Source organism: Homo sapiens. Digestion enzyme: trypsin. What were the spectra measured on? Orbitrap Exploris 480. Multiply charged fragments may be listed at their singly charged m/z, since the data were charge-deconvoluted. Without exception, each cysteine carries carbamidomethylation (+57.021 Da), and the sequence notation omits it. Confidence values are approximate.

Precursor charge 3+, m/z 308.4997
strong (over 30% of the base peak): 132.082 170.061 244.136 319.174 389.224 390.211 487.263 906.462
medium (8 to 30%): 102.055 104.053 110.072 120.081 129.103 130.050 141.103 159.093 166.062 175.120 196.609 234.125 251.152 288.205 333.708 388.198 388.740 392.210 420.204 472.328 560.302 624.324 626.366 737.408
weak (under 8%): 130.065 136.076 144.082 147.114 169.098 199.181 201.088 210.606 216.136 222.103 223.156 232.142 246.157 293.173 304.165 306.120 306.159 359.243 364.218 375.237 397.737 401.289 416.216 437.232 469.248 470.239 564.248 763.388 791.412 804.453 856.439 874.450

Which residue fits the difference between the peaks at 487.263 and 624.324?
A residue mass of 137.059, that of histidine (H), matches the observed gap of 137.061.

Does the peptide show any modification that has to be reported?
None.

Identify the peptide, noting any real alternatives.
1. WIHPASGR (99%)

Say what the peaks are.
immonium H	110.072
immonium W	159.093
y1	175.120
y2	232.142
y5²⁺	244.136
int. HPA	306.159
y3	319.174
y4	390.211
b3	437.232
y5-NH3	470.239
y5	487.263
y6	624.324
y7	737.408

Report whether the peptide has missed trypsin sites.
Count: 0.

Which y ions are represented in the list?
y1, y2, y3, y4, y5, y6 and y7.

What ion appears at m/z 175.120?
The ion observed at m/z 175.120 is y1. It represents the last residue (R), charge 1+.

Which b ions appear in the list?
b3.